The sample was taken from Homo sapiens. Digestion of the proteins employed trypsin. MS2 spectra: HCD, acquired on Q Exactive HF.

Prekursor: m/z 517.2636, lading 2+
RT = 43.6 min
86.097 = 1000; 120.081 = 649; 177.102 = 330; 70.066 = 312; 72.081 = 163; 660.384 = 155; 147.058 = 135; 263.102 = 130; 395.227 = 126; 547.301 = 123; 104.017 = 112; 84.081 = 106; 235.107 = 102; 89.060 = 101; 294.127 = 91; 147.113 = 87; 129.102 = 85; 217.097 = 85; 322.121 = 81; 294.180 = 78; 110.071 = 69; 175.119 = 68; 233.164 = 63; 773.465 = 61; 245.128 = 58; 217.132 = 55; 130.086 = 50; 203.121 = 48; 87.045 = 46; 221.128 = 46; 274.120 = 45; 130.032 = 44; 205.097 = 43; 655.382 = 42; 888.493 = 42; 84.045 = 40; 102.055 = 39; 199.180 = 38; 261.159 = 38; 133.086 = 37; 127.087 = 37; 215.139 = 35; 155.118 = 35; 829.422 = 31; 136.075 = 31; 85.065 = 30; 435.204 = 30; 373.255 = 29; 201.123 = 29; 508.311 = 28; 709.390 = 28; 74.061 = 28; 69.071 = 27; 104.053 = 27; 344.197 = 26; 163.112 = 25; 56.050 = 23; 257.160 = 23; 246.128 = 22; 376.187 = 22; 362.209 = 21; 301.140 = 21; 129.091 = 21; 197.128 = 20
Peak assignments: y1 +K = 147.113 | y2 +F = 294.180 | y3 +T = 395.227 | y4 +I = 508.311 | y5 +F = 655.382 | y6 +C[+71.0371] = 829.422 | b2 +GF = 205.097 | y1-H2O = 129.102 | y1-NH3 = 130.086 | a2 = 177.102 | int IT-H2O = 197.128 | int IT = 215.139 | int FI-CO = 233.164 | int FI = 261.159 | int FC[+71.0371]-CO = 294.127 | int FC[+71.0371] = 322.121 | int FIT-H2O = 344.197 | int FIT = 362.209 | int C[+71.0371]FI = 435.204 | immonium T = 74.061 | immonium K-NH3 = 84.081 | immonium L/I = 86.097 | immonium F = 120.081
Candidate peptides:
1. GFC[+71.0371]FITFK (prob. 0.99)
PTMs: propionamide on C3 | Monoisotopic mass: 1032.5103 Da | Mass error: +2.3 ppm | Share of listed intensity explained: 54% | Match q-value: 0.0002 | Stretches of unproven order: G1-F2